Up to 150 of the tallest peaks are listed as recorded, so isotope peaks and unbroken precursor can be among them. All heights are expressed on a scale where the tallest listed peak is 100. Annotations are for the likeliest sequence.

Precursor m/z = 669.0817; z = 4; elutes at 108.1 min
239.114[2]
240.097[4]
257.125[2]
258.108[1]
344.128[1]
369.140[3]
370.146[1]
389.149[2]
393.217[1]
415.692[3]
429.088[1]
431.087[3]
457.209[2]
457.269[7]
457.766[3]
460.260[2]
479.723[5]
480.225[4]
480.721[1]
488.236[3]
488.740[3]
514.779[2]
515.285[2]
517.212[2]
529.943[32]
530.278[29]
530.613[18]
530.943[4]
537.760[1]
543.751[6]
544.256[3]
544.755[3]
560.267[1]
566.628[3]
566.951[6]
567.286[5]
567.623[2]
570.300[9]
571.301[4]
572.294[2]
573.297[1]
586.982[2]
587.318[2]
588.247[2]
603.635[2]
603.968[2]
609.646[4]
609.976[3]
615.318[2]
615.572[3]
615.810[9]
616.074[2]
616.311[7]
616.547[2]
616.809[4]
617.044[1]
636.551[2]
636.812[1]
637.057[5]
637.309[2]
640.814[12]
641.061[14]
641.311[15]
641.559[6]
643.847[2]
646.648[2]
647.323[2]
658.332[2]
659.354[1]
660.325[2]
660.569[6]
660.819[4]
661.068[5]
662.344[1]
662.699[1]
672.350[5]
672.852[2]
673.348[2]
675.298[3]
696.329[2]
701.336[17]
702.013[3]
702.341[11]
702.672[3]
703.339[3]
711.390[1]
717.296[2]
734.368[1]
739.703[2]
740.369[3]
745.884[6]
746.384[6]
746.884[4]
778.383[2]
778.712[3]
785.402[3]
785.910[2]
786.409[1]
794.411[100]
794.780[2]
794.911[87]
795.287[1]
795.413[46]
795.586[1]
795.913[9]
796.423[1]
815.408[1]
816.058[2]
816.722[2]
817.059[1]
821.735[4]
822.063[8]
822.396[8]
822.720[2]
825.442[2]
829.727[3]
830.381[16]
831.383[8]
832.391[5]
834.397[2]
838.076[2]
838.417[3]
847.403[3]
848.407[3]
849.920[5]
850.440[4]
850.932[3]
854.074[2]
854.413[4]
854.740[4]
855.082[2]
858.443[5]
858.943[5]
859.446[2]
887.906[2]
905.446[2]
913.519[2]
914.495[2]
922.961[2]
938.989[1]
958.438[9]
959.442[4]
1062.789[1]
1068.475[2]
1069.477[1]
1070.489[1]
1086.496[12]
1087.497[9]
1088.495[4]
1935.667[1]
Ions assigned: 240.10 int EQ-H2O, 257.13 int QQ, 258.11 int EQ, 344.13 int PMD, 389.15 int MEQ, 393.22 y6²⁺, 457.21 b4, 457.27 y7²⁺, 457.77 y7²⁺ 13C, 460.26 y3, 514.78 y8²⁺, 515.29 y8²⁺ 13C, 517.21 int MEQQ, 529.94 y13³⁺, 530.28 y13³⁺ 13C, 530.61 y13³⁺ 13C2, 530.94 y13³⁺ 13C3, 570.30 b5, 571.30 b5 13C, 572.29 y9²⁺, 615.32 y15³⁺, 615.81 y10²⁺, 616.31 y10²⁺ 13C, 616.55 y20⁴⁺, 616.81 y10²⁺ 13C2, 640.81 y21⁴⁺, 641.06 y21⁴⁺ 13C, 641.31 y21⁴⁺ 13C2, 641.56 y21⁴⁺ 13C3, 658.33 y16³⁺, 672.35 y11²⁺, 672.85 y11²⁺ 13C, 673.35 y11²⁺ 13C2, 675.30 int PFLSDN[Deamidated], 701.34 b6, 702.01 y17³⁺, 702.34 b6 13C, 703.34 b6 13C2, 717.30 int PMDIME, 739.70 y18³⁺, 745.88 y12²⁺, 746.38 y12²⁺ 13C, 746.88 y12²⁺ 13C2, 785.40 y13-H2O²⁺, 785.91 y13-H2O²⁺ 13C, 786.41 y13-H2O²⁺ 13C2, 794.41 y13²⁺, 794.91 y13²⁺ 13C, 795.41 y13²⁺ 13C2, 795.91 y13²⁺ 13C3, 821.74 y20³⁺, 822.06 y20³⁺ 13C, 822.40 y20³⁺ 13C2, 830.38 b7, 831.38 b7 13C, 832.39 b7 13C2, 849.92 y14-NH3²⁺, 854.07 y21³⁺, 854.41 y21³⁺ 13C, 858.44 y14²⁺, 858.94 y14²⁺ 13C, 859.45 y14²⁺ 13C2, 913.52 y7, 958.44 b8, 959.44 b8 13C, 1068.48 b9-H2O, 1069.48 b9-H2O 13C, 1070.49 b9-H2O 13C2, 1086.50 b9, 1087.50 b9 13C, 1088.50 b9 13C2
Possible identities:
- IPMDIMEQQPFLSDN[Deamidated]KPLDRER [confident]
PTMs: deamidation on N15
Formula: C115H185N31O38S2
Explained intensity: 77%
Bond coverage: 16 of 21
Source protein: Electrogenic sodium bicarbonate cotransporter 1 (Slc4a4, O88343)
Order taken from the database: M3-D4, P17-D19, R20-R22

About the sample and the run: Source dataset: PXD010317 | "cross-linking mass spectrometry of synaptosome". Organism: Mus musculus. Conditions of this sample: run type: fraction series; strain: C57BL/6; material: cerebellum; extract: synaptosome fraction; treatment: DSSO cross-linking; fraction: SCX fraction 17. Cleaved with trypsin. MS2 spectra: CID, acquired on LTQ Orbitrap Elite.